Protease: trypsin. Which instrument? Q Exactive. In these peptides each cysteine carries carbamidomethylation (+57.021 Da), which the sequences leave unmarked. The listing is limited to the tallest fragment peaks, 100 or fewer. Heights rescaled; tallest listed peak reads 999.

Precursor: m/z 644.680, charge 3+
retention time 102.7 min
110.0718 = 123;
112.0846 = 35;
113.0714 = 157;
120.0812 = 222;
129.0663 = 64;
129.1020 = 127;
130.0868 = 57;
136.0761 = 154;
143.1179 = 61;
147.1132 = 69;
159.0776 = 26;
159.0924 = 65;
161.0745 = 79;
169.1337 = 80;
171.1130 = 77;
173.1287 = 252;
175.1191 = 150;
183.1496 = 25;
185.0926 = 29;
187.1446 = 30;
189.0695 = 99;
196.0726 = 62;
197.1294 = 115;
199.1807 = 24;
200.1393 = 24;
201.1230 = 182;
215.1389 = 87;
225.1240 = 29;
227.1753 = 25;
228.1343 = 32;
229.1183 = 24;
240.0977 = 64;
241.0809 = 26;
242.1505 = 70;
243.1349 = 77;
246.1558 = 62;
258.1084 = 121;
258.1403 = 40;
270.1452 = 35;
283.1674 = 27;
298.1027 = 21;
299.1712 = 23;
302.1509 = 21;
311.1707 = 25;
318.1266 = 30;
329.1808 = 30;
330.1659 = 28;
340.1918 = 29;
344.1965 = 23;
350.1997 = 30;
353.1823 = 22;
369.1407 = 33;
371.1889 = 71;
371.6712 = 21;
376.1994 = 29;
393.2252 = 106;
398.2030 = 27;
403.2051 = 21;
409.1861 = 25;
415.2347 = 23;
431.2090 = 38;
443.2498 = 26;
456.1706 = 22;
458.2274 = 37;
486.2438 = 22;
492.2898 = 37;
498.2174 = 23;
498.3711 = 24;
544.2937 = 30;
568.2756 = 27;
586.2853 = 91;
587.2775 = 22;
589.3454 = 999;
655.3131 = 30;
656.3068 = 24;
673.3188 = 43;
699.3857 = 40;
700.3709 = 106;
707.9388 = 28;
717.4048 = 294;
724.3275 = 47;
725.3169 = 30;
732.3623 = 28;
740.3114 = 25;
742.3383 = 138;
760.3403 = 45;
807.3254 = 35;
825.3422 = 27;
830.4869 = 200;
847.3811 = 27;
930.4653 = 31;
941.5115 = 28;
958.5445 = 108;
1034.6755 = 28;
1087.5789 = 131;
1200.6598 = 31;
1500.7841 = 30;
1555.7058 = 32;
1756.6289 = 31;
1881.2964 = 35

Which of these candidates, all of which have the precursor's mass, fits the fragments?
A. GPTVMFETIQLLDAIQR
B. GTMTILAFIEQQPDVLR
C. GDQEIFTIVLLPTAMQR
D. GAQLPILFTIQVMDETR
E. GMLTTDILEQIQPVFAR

Choose E, GMLTTDILEQIQPVFAR.

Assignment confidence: firm
Assignments:
- 589.3454: y5
- 717.4048: y6
- 120.0812: immonium F
- 830.4869: y7
- 201.1230: int(DI-CO)
- 175.1191: y1
- 1087.5789: y9
- 258.1084: int(EQ)
- 197.1294: int(PV)
- 958.5445: y8
- 700.3709: y6-NH3
- 393.2252: y3
- 189.0695: b2
- 215.1389: int(LT)
- 169.1337: int(PV-CO)
- 161.0745: a2
- 243.1349: int(LE)
- 242.1505: int(QI)
- 240.0977: int(EQ-H2O)
- 246.1558: y2
- 492.2898: y4
- 1200.6598: y10
- 187.1446: int(LT-CO)
- 318.1266: int(TTD)
- 544.2937: y9++
- 376.1994: y3-NH3
- 225.1240: int(LE-H2O)
- 732.3623: b7
- 941.5115: y8-NH3
- 330.1659: int(TDI)
- 443.2498: int(TDIL)
- 227.1753: int(IL)
- 229.1183: int(DI)
- 199.1807: int(IL-CO)
- 415.2347: int(PVFA)
- 344.1965: int(PVF)
- 486.2438: b5-H2O
- 403.2051: b4
- 302.1509: b3